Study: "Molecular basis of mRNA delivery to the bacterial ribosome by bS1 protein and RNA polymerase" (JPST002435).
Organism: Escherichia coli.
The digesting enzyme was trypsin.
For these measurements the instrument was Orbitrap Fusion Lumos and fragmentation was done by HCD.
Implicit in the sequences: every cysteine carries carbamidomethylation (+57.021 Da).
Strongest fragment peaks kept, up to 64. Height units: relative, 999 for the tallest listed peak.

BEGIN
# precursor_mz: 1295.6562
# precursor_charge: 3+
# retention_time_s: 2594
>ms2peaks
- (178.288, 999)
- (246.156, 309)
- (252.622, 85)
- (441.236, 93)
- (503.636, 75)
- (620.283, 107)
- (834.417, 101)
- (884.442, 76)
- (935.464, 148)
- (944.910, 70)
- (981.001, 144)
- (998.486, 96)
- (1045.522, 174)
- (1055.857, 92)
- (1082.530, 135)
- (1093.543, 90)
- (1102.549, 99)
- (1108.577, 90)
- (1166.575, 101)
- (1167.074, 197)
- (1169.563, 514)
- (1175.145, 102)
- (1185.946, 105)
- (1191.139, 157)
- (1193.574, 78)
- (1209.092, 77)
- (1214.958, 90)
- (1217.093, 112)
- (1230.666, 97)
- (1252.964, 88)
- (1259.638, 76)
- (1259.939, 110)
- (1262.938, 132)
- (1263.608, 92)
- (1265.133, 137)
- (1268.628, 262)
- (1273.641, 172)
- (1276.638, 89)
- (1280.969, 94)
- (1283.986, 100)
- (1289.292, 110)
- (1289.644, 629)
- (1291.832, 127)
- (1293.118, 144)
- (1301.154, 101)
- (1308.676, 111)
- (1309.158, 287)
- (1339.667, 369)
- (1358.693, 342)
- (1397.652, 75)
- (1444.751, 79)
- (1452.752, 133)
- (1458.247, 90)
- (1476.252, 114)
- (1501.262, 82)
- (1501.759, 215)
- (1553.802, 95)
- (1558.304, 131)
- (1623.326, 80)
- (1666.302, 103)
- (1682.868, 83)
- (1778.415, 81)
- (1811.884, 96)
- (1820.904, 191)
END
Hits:
1) ENSPTLEINHRPLATMGVENQTLAVSFTTLCVDAR | 90%
Elemental formula: C165H270N48O56S2
Intensity explained: 54%
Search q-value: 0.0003
Protein: Cell division protein ZapE (zapE, P64613)
Position in protein: 249-283
Interpreted peaks: 1289.644 [prec-H2O 3+] | 1169.563 [y10] | 1339.667 [y12] | 1358.693 [b25 2+] | 246.156 [y2] | 1309.158 [b24 2+] | 1268.628 [y11] | 1501.759 [y27 2+ isotope] | 1167.074 [b21 2+ isotope] | 1045.522 [b19 2+] | 1273.641 [b23 2+] | 935.464 [y8] | 981.001 [b18 2+] | 1265.133 [b23-NH3 2+] | 1082.530 [y9] | 1452.752 [y13] | 1217.093 [b22 2+] | 620.283 [y5] | 1166.575 [b21 2+] | 834.417 [y7] | 1102.549 [b20 2+] | 1811.884 [b33-NH3 2+] | 998.486 [b9] | 1553.802 [y14] | 441.236 [internal-PTLE] | 1093.543 [b20-H2O 2+] | 1501.262 [y27 2+] | 884.442 [b8]